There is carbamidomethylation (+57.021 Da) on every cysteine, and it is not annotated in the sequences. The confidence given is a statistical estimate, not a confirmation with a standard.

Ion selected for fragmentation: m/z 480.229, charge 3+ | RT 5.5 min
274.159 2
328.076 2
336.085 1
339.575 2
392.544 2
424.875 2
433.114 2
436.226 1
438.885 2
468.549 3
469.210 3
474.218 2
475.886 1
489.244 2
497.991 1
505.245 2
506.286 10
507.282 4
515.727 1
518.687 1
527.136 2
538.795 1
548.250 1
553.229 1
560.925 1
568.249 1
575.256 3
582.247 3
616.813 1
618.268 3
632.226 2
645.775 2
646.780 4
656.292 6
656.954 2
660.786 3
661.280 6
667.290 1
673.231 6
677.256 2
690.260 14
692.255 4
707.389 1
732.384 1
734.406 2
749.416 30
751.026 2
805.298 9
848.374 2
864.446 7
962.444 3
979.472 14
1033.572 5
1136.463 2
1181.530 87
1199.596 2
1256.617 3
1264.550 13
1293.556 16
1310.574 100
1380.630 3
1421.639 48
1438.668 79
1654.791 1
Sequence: KESDDDSRPPHR [99%]
Calculated mass: 1437.6597 Da
Explained intensity: 70%
Backbone bonds with an ion: 8 of 11
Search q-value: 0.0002
Peak assignments:
274.159 2 [?]
328.076 2 [?]
336.085 1 [?]
339.575 2 [?]
392.544 2 [?]
424.875 2 [?]
433.114 2 [?]
436.226 1 [?]
438.885 2 [?]
468.549 3 [?]
469.210 3 [?]
474.218 2 [?]
475.886 1 [?]
489.244 2 [?]
497.991 1 [?]
505.245 2 [?]
506.286 10 [y(4)]
507.282 4 [?]
515.727 1 [b(9)^2]
518.687 1 [?]
527.136 2 [?]
538.795 1 [?]
548.250 1 [?]
553.229 1 [?]
560.925 1 [?]
568.249 1 [?]
575.256 3 [?]
582.247 3 [?]
616.813 1 [?]
618.268 3 [?]
632.226 2 [?]
645.775 2 [?]
646.780 4 [y(11)-H2O^2]
656.292 6 [?]
656.954 2 [?]
660.786 3 [?]
661.280 6 [?]
667.290 1 [?]
673.231 6 [b(6)-NH3]
677.256 2 [?]
690.260 14 [b(6)]
692.255 4 [?]
707.389 1 [?]
732.384 1 [y(6)-NH3]
734.406 2 [?]
749.416 30 [y(6)]
751.026 2 [?]
805.298 9 [?]
848.374 2 [?]
864.446 7 [y(7)]
962.444 3 [y(8)-NH3]
979.472 14 [y(8)]
1033.572 5 [?]
1136.463 2 [?]
1181.530 87 [y(10)]
1199.596 2 [?]
1256.617 3 [?]
1264.550 13 [b(11)]
1293.556 16 [y(11)-NH3]
1310.574 100 [y(11)]
1380.630 3 [?]
1421.639 48 [?]
1438.668 79 [precursor]
1654.791 1 [?]

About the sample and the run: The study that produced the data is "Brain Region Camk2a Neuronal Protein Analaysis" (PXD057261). Sample source (organism): Mus musculus. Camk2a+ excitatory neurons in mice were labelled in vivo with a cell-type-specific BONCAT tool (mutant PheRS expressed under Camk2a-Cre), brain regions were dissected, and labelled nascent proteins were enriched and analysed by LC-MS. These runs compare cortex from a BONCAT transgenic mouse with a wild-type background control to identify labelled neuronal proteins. Conditions of this sample: extract: BONCAT-labelled protein enrichment (DBCO beads). For digestion, trypsin was used. Instrument used: timsTOF Pro.